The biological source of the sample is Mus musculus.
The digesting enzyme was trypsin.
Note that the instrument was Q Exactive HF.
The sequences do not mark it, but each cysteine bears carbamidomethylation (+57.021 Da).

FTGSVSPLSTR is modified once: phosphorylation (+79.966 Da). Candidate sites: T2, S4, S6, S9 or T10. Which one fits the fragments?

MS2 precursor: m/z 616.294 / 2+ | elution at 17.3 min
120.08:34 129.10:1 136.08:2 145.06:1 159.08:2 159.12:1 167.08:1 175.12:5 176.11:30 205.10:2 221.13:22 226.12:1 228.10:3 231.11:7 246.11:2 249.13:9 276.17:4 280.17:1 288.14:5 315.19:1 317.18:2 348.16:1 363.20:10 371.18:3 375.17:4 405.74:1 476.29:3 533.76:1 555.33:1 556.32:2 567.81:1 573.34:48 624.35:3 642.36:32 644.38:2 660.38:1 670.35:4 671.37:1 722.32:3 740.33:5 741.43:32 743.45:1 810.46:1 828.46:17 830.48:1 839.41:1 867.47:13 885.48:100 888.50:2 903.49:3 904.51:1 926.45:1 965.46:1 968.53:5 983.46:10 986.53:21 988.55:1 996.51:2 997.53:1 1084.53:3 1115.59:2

Judged by y6 at 740.33 and y7 at 839.41, the fit is to S6 and not to S4. The evidence from y3 at 363.20, y4 at 476.29 and y5 at 573.34 fits S6 and not S9. S6, not T2, is consistent with b2 at 249.13, y6 at 740.33 and y9 at 983.46. Site: S6. Peptide: FTGSVS(ph)PLSTR.

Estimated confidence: high, 99%
Ion assignments: y1 175.12, y2 276.17, y3 363.20, y4 476.29, y5 573.34, y6 740.33, y7 839.41, y9 983.46, b2 249.13, y5-H2O 555.33, y6-H3PO4 642.36, y6-H2O 722.32, y7-H3PO4 741.43, y8-H3PO4 828.46, y9-H3PO4 885.48, y9-H2O 965.46, y10-H3PO4 986.53, b2-H2O 231.11, b3-H2O 288.14, b4-H2O 375.17, a2 221.13, int GS 145.06, int TG 159.08, int TGS-H2O 228.10, int TGS 246.11, immonium F 120.08